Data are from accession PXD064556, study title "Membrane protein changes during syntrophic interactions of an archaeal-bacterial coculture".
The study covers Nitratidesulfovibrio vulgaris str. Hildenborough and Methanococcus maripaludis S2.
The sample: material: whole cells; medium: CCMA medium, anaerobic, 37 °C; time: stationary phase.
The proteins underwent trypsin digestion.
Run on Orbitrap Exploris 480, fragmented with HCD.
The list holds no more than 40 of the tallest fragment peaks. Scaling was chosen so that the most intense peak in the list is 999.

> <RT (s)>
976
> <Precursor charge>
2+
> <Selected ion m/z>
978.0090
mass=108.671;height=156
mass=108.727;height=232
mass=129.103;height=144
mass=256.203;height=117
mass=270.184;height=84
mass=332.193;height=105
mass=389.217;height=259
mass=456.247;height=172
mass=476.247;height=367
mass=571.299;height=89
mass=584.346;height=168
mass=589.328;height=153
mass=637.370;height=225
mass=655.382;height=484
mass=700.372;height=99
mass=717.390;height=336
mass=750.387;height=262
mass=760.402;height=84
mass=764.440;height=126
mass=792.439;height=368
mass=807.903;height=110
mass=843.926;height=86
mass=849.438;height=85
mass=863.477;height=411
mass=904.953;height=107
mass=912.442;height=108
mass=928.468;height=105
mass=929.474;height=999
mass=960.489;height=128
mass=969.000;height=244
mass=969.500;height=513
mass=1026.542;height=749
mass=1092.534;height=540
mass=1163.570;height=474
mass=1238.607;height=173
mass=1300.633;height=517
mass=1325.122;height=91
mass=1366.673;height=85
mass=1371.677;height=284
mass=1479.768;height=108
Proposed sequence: VGLADKAHAYPDQLSGGQK
Certainty: 99%
Modified residues: none | Formula: C85H135N25O28 | Precursor mass error: +6.4 ppm | Share of listed intensity explained: 89% | Protein: Glutamine ABC transporter, ATP-binding protein (DVU_0105, Q72FV8) | Organism: Nitratidesulfovibrio vulgaris | Observed mass: 1954.003 Da
What each peak is: a2 at 129.103, b3 at 270.184, y3 at 332.193, y4 at 389.217, b5 at 456.247, y5 at 476.247, b6 at 584.346, y6 at 589.328, b7-H2O at 637.370, b7 at 655.382, y7-NH3 at 700.372, y7 at 717.390, y14^2 at 750.387, a8 at 764.440, b8 at 792.439, y15^2 at 807.903, b9 at 863.477, b18^2 at 904.953, y9-NH3 at 912.442, y18^2 at 928.468, y9 at 929.474, precursor-H2O^2 at 969.000, precursor-NH3^2 at 969.500, b10 at 1026.542, y10 at 1092.534, y11 at 1163.570, b12 at 1238.607, y12 at 1300.633, b13 at 1366.673, y13 at 1371.677, b14 at 1479.768